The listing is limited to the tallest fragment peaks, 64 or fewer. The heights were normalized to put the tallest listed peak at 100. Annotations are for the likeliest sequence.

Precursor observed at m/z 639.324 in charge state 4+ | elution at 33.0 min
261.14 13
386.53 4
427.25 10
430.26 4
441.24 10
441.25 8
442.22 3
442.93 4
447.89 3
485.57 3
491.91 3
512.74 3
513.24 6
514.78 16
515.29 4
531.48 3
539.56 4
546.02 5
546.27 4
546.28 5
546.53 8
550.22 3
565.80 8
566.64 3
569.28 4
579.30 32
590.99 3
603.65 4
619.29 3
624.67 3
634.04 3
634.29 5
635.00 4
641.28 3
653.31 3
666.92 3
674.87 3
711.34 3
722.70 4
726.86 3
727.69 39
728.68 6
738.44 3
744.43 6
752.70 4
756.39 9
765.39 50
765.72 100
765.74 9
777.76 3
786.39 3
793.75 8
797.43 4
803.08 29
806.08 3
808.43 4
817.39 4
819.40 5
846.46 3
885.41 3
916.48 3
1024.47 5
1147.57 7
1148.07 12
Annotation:
- y2, 261.14
- b10^3, 386.53
- b8^2, 441.24
- b12^3, 447.89
- b9^2, 514.78
- b10^2, 579.30
- b16^3, 635.00
- b13-H2O^2, 726.86
- b18^3, 727.69
- b7, 744.43
- b19^3, 765.39
- b19^3+i, 765.72
- b20^3, 803.08
- y6, 808.43
- b14^2, 817.39
- b19^2, 1147.57
- b19^2+i, 1148.07
Putative IDs:
* RAKVAMSHFEPSEYIRYDLLE - 0.99
Mods: none
Chemical formula: C115H176N30O34S
Monoisotopic mass: 2553.2686 Da
Explained intensity: 62%
Organism: Mus musculus
Observed mass: 2553.267 Da

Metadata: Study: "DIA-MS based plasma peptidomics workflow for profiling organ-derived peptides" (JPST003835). Sample: Mus musculus. Sample conditions: material: cerebellum; extract: endogenous peptide extract. Digestion enzyme: none used. Spectra from timsTOF HT.